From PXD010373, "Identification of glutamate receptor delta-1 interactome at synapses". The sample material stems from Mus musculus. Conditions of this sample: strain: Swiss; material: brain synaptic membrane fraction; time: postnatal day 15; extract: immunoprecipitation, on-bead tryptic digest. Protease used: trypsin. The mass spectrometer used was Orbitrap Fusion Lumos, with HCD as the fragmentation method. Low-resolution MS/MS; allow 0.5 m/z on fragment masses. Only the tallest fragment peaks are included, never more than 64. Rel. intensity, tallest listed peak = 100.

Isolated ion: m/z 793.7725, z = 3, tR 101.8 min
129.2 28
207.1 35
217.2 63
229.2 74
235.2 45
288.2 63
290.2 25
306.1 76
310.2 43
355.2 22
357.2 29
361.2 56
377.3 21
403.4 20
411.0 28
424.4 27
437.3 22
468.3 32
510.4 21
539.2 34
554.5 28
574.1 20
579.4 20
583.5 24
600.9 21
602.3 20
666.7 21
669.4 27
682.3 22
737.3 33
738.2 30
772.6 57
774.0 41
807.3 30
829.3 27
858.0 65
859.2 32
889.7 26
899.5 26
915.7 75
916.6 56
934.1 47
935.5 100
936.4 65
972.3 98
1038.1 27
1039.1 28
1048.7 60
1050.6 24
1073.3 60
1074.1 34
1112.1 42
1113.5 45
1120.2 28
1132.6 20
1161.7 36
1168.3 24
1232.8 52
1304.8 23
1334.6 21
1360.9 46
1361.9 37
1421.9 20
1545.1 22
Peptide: FSAMLDGIAIGAALLPSLKAEYK - firm, 99%
Modified residues: none | Calculated monoisotopic mass: 2378.2920 Da | Backbone bonds with an ion: 16 of 22 | Source protein: Bridge-like lipid transfer protein family member 1 (Bltp1, A2AAE1) | Precursor neutral mass: 2378.296 Da
Peaks accounted for:
y1-H2O 129.2
a2 207.1
b2-H2O 217.2
b2 235.2
b3-H2O 288.2
b3 306.1
y2 310.2
b4 437.3
y8^2 468.3
y4 510.4
b11^2 539.2
b13-H2O^2 600.9
b14^2 666.7
y14^2 737.3
y16^2 829.3
y17^2 858.0
y18^2 915.7
y8 935.5
y8+i 936.4
y19^2 972.3
y20^2 1038.1
y9 1048.7
y21^2 1073.3
y10 1161.7
y11 1232.8
y13 1360.9
y13+i 1361.9
y15 1545.1